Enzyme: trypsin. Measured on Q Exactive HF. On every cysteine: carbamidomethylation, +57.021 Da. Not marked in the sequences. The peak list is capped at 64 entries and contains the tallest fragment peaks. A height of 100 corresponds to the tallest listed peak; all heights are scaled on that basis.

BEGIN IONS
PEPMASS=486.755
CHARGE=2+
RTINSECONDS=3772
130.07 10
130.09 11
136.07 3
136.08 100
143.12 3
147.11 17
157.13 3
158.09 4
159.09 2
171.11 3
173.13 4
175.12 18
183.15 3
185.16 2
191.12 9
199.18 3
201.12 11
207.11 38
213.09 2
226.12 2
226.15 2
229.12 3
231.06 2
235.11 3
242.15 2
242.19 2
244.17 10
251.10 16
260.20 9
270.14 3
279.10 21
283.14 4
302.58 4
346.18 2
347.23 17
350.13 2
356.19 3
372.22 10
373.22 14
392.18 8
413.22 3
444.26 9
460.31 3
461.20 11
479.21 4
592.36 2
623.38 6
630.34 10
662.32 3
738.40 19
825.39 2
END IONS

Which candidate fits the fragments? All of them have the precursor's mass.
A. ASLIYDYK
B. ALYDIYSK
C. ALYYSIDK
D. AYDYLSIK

D (AYDYLSIK).

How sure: secure
Annotation:
136.08	Y immonium
207.11	a2
279.10	YD internal
738.40	y6
347.23	y3
147.11	y1
251.10	YD-CO internal
201.12	LS internal
130.09	y1-NH3
260.20	y2
392.18	DYL internal
623.38	y5
173.13	LS-CO internal
479.21	DYLS internal
460.31	y4
235.11	b2
350.13	b3
242.19	y2-H2O